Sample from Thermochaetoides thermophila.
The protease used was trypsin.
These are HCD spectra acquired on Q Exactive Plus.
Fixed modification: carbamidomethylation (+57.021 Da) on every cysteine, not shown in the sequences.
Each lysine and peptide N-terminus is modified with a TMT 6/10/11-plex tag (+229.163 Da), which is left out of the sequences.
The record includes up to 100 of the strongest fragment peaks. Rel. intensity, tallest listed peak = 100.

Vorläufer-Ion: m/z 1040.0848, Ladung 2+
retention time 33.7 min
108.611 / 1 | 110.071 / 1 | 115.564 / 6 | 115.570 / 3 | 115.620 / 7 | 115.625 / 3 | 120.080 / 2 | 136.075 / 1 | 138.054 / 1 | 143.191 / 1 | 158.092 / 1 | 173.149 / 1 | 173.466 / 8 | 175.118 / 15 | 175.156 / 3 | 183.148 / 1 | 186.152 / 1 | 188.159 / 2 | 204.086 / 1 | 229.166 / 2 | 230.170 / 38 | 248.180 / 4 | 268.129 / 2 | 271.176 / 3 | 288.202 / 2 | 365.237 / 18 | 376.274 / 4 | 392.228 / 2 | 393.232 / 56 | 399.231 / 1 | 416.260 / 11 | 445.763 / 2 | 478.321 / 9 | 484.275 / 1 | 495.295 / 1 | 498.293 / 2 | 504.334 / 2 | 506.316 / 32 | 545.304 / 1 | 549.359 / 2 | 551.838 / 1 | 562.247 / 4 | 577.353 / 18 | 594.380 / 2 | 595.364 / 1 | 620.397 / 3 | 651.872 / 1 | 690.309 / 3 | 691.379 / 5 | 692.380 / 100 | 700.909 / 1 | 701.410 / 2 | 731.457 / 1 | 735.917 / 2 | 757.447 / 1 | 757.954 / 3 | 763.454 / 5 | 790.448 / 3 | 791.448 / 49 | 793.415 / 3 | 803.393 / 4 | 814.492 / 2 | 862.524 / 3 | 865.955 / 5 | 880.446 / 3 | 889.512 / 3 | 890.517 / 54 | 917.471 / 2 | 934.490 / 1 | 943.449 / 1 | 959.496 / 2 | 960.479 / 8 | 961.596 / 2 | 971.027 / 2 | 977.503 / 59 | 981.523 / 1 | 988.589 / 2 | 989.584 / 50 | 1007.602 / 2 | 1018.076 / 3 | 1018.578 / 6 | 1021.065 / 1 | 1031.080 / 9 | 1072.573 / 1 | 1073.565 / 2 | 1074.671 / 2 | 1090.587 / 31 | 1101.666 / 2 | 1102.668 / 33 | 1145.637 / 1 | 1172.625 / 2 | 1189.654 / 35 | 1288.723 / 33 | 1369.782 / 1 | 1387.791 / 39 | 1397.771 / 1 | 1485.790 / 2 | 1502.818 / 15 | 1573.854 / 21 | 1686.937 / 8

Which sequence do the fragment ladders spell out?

Precursor m/z = 1040.0848, charge = 2+, neutral mass = 2078.155 Da.

y series, read from the C-terminus, starting from water plus a proton (19.018):
y1 175.118: +156.100 = R
y2 288.202: +113.084 = L/I
y3 416.260: +128.058 = Q
y4 545.304: +129.044 = E
y6 793.415: +248.111 = a gap, perhaps F + T
y7 880.446: +87.031 = S
y8 977.503: +97.057 = P
y9 1090.587: +113.084 = L/I
y10 1189.654: +99.067 = V
y11 1288.723: +99.069 = V
y13 1502.818: +214.095 = a gap, perhaps D + V
y14 1573.854: +71.036 = A
y15 1686.937: +113.083 = L/I
End of the y ladder to MH+: 392.23 = Y with the terminal +229.16

b ions, from the N-terminus, starting at a proton (1.007):
b1 393.232: +392.225 = Y with the terminal +229.16
b2 506.316: +113.084 = L/I
b3 577.353: +71.037 = A
b4 692.380: +115.027 = D
b5 791.448: +99.068 = V
b6 890.517: +99.069 = V
b7 989.584: +99.067 = V
b8 1102.668: +113.084 = L/I
b(n) 1387.791: +285.123 = an unassigned stretch

Given the precursor mass, the b ion at 1387.791 and the y ion at 793.415 break bonds that are 101.04 apart: T
Given the precursor mass, the b ion at 1387.791 and the y ion at 545.304 break bonds that are 147.07 apart: F

So the match is YIADVVVLPSTFEQLR, and its mass works out to 2078.161 Da. Caveat: nothing in these steps tells L from I.

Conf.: almost certain
Ion assignments:
  120.080 imm. F
  136.075 imm. Y
  158.092 y1-NH3+
  175.118 y1+
  230.170 cleaved tag
  271.176 y2-NH3+
  288.202 y2+
  365.237 a1+
  393.232 b1+
  399.231 y3-NH3+
  416.260 y3+
  478.321 a2+
  506.316 b2+
  545.304 y4+
  549.359 a3+
  562.247 internal-PSTFE
  577.353 b3+
  690.309 internal-PSTFEQ
  692.380 b4+
  763.454 a5+
  791.448 b5+
  793.415 y6+
  862.524 a6+
  880.446 y7+
  890.517 b6+
  959.496 y8-H2O+
  960.479 y8-NH3+
  961.596 a7+
  977.503 y8+
  989.584 b7+
  1031.080 precursor-H2O++
  1072.573 y9-H2O+
  1073.565 y9-NH3+
  1074.671 a8+
  1090.587 y9+
  1102.668 b8+
  1172.625 y10-NH3+
  1189.654 y10+
  1288.723 y11+
  1369.782 b11-H2O+
  1387.791 b11+
  1485.790 y13-NH3+
  1502.818 y13+
  1573.854 y14+
  1686.937 y15+